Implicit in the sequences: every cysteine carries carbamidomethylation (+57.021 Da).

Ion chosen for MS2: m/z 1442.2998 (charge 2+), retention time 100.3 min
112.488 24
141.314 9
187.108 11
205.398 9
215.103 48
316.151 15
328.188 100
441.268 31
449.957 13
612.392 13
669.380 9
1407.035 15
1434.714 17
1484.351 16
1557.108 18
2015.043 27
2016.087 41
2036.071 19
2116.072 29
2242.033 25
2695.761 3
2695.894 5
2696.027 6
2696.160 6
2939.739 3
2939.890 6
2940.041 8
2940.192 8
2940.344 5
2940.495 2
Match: DVLLLDVTPLSLGIETMGGVFTPLINR (confidence 60%); alternatively another sequence or form (confidence 40%)
Measured neutral mass: 2882.585 Da
Ion assignments:
- 612.392: y5
- 1434.714: y13
- 215.103: b2
- 328.188: b3
- 441.268: b4
- 669.380: b6
- 187.108: a2
- 316.151: DVT internal

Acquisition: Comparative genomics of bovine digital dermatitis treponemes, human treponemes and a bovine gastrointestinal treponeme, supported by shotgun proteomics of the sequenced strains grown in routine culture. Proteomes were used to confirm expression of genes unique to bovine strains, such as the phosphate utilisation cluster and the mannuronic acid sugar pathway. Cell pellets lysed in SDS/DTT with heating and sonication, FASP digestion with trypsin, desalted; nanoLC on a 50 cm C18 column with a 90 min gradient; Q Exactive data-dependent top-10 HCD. Digestion of the proteins employed trypsin. Instrument | Q Exactive.